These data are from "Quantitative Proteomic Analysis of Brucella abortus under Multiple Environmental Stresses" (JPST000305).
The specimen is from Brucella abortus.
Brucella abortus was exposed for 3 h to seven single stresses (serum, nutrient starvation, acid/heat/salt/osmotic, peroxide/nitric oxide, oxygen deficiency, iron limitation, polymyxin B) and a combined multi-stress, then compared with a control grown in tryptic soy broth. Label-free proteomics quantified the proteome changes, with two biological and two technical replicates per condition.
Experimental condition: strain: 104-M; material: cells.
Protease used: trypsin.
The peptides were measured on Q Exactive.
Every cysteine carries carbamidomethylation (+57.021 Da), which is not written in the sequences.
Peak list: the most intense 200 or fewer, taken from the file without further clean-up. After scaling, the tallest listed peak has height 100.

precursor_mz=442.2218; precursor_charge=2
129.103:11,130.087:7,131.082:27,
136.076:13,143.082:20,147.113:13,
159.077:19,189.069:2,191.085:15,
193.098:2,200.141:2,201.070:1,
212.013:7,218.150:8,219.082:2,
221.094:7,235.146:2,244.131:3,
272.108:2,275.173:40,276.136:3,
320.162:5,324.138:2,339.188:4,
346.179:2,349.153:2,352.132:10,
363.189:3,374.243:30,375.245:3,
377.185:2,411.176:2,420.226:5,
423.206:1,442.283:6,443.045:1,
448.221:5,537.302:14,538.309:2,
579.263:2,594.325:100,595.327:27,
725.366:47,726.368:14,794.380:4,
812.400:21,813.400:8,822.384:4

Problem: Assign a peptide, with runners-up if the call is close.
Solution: ASMGYVGAK (99%)

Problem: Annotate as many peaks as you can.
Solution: 594.33 = y6, 725.37 = y7, 275.17 = y3, 374.24 = y4, 131.08 = a2, 595.33 = y6 iso1, 812.40 = y8, 159.08 = b2, 191.09 = SM-CO internal, 726.37 = y7 iso1, 537.30 = y5, 136.08 = immonium Y, 147.11 = y1, 129.10 = y1-H2O, 352.13 = MGY internal, 218.15 = y2, 813.40 = y8 iso1, 130.09 = y1-NH3, 221.09 = GY internal, 320.16 = GYV internal, 794.38 = y8-H2O, 363.19 = y7^2+, 375.25 = y4 iso1, 189.07 = MG internal, 377.19 = GYVG internal, 200.14 = y2-H2O, 219.08 = SM internal, 538.31 = y5 iso1, 193.10 = GY-CO internal, 272.11 = b3-H2O, 201.07 = SM-H2O internal